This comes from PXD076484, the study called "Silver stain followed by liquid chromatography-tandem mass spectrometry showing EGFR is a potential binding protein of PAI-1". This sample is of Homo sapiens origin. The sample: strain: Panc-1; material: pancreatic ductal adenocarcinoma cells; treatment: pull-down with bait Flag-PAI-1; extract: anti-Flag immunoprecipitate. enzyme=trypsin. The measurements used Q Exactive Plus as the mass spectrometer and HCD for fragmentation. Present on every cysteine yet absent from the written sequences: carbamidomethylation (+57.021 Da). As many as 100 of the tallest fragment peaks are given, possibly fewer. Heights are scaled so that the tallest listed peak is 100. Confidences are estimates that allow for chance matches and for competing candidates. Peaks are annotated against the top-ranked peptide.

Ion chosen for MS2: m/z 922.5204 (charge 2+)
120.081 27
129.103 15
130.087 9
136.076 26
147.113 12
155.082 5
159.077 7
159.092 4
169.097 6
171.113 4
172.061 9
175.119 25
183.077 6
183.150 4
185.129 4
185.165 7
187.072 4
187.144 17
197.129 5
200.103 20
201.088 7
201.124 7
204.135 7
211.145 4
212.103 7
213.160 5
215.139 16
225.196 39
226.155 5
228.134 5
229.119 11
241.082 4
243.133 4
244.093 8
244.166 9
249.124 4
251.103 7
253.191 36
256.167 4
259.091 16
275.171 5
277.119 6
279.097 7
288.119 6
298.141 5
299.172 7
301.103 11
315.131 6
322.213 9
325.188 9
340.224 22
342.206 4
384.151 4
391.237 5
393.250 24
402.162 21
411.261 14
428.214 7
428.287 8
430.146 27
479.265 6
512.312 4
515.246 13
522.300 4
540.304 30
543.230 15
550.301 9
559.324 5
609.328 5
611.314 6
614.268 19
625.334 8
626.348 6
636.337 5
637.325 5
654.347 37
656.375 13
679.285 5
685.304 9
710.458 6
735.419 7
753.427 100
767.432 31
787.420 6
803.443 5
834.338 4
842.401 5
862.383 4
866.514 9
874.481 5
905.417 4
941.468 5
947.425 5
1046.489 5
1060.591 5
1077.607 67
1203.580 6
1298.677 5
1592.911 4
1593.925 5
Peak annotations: y(1)-H2O (129.103), y(1)-NH3 (130.087), y(1) (147.113), int PG (155.082), int SA (159.077), int GL (171.113), int AE-H2O (183.077), int IP-CO (183.150), int LA (185.129), int AE (201.088), int LS (201.124), y(2) (204.135), int IP (211.145), int PN (212.103), a(2) (225.196), int NI (228.134), int EN (244.093), b(2) (253.191), y(3) (275.171), int SAE (288.119), int GGLA (299.172), int AEN (315.131), b(3)-H2O (322.213), int NIP (325.188), b(3) (340.224), b(4)-H2O (393.250), int SAEN (402.162), b(4) (411.261), int AENI (428.214), int PPGGGL (479.265), a(5) (512.312), b(5) (540.304), y(7) (559.324), a(6) (626.348), b(6)-H2O (636.337), b(6)-NH3 (637.325), b(6) (654.347), y(8) (656.375), y(9) (753.427), b(7) (767.432), y(17)-H2O^2 (787.420), y(10) (866.514), y(12)-NH3 (1060.591), y(12) (1077.607)
Interpretation: (+26)-ILSAENIPNLPPGGGLAGK
Confidence in the match: fairly high
Alternative assignments: none in contention
Theoretical neutral mass: 1843.0203 Da
Intensity explained: 57%
Cleavages seen: 13 of 18
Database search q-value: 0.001
Protein: Protein phosphatase 1B (PPM1B, O75688)
Protein positions: 341-359
Taxon: Homo sapiens
Precursor neutral mass: 1843.026 Da
Residues whose order the peaks leave open: I1-L2, P8-N9, G13-L16